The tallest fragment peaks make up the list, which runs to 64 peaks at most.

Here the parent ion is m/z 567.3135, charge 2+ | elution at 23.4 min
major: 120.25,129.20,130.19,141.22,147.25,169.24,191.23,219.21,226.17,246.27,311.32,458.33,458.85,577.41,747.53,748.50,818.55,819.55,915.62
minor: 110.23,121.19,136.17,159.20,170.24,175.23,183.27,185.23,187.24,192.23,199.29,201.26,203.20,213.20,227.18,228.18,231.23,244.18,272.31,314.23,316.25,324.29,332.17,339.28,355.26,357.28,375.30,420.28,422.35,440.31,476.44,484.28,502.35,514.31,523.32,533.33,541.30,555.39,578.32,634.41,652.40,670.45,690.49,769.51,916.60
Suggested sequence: FAPAGLTTEVK (prob. 0.99)
Monoisotopic mass: 1132.6128 Da | Explained intensity: 50%
Peak annotations:
m/z 147.25: y1
m/z 246.27: y2
m/z 375.30: y3
m/z 476.44: y4
m/z 577.41: y5
m/z 690.49: y6
m/z 747.53: y7
m/z 818.55: y8
m/z 915.62: y9
m/z 219.21: b2
m/z 316.25: b3
m/z 129.20: y1-18
m/z 357.28: y3-18
m/z 201.26: b2-18
m/z 191.23: a2
m/z 458.33: y9^2 or y4-18
m/z 578.32: y5 13C
m/z 748.50: y7 13C
m/z 819.55: y8 13C
m/z 916.60: y9 13C

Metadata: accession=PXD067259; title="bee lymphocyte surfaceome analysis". This one is from Apis mellifera. Recorded for this sample: material: hemocytes; extract: cell-surface tryptic shaving peptides. Cleavage enzyme: trypsin. Acquired on Orbitrap Exploris 240 with HCD. Fragment masses are of low resolution, good to about 0.5 m/z.